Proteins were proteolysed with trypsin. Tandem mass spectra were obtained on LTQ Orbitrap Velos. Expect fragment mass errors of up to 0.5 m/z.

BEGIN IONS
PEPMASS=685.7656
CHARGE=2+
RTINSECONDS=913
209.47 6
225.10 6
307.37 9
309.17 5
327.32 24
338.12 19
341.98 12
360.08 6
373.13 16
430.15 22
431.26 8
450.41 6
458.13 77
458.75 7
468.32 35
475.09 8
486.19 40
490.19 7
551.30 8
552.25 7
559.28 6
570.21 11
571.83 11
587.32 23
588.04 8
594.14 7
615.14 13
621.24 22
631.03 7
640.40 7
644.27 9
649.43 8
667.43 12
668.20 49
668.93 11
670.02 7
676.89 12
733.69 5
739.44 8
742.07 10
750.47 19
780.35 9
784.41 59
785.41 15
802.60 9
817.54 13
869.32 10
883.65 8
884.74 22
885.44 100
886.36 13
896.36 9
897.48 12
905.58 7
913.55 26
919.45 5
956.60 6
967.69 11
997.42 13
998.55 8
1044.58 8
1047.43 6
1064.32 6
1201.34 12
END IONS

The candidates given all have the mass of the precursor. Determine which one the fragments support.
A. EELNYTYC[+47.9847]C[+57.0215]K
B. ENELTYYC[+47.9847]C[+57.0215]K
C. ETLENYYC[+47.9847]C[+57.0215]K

B: ENELTYYC[+47.9847]C[+57.0215]K. b and y ion matches: 9 for A, 12 for B and 8 for C.

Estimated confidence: 0.90
Fragment matches:
307.37 y2
373.13 b3
458.13 y3
468.32 b4-18
486.19 b4
559.28 a5
570.21 b5-17
587.32 b5
621.24 y4
676.89 parent-18^2
750.47 b6
784.41 y5
785.41 y5 isotope
885.44 y6
886.36 y6 isotope
896.36 b7-17
913.55 b7
1047.43 b8-17
1064.32 b8